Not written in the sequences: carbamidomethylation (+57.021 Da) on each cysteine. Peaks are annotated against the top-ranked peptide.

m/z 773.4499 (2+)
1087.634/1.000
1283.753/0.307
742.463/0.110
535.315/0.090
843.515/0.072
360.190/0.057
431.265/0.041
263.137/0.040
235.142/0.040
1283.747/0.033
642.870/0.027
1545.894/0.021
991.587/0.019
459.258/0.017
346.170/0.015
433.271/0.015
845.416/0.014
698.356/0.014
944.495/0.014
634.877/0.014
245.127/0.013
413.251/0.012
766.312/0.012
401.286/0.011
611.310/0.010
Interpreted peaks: y3 at 401.286, y6 at 742.463, y7 at 843.515, y9 at 1087.634, y11 at 1283.753, b2 at 263.137, b3 at 360.190, b4 at 459.258, y7-18(2+) at 413.251, y9-18(2+) at 535.315, b2-18 at 245.127, a2 at 235.142, a4 at 431.265
Potential peptides:
#1 YVPVPFTPLMIIR: almost certain, 99%
Elemental formula: C76H120N16O16S
Calculated mass: 1544.8789 Da
Matched intensity: 90%
From protein: Biosynthetic peptidoglycan transglycosylase (mtgA, A0A1M5TH98)
Position in protein: 58-70
Residues the ladder does not order: Y1-V2, P5-F6, P8-M10, I11-R13

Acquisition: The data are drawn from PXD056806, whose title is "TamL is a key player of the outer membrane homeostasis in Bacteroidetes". The sample originates from Flavobacterium johnsoniae. Recorded for this sample: medium: CYE medium. Digestion: trypsin. Source instrument: timsTOF Pro.